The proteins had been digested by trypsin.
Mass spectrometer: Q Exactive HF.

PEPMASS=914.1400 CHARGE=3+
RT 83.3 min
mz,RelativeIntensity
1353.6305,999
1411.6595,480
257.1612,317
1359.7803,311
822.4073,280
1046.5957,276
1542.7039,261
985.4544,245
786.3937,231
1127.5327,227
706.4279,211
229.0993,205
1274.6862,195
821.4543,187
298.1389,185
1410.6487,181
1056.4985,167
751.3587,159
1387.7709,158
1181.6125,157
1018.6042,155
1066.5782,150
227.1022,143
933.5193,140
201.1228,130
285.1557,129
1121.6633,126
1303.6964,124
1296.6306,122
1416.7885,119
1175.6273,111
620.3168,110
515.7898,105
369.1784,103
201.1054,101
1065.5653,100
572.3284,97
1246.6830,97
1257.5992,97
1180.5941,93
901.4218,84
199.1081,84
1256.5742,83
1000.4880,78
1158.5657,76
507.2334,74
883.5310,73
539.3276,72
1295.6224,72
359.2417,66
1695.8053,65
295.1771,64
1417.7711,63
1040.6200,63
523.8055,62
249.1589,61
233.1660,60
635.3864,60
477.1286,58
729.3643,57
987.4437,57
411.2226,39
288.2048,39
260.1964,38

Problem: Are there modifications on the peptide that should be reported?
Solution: Yes, the following: carbamidomethylation on C22.

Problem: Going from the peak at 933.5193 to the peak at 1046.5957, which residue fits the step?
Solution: The peaks are 113.0764 apart, matching leucine or isoleucine (L/I) with residue mass 113.0841.

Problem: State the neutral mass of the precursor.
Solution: In daltons, 2739.398, from (m/z − 1.00728) × 3.

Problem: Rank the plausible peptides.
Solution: KGDRVTIYLPMIPEAAYAMLAC[+57.0215]TR (near certain, 99%)

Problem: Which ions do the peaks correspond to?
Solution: 507.2334 y4+; 620.3168 y5+; 751.3587 y6+; 822.4073 y7+; 985.4544 y8+; 1056.4985 y9+; 1127.5327 y10+; 1256.5742 y11+; 1353.6305 y12+; 933.5193 b8+; 1046.5957 b9+; 523.8055 b9++; 572.3284 b10++; 1274.6862 b11+; 1387.7709 b12+; 1018.6042 a9+; 1359.7803 a12+; 298.1389 internal PEA; 369.1784 internal PEAA; 411.2226 internal IPEA

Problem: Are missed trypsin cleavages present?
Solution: The count is 2, after K1 and R4.

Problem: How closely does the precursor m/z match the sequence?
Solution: Calculated m/z: 914.1376; error: +2.6 ppm.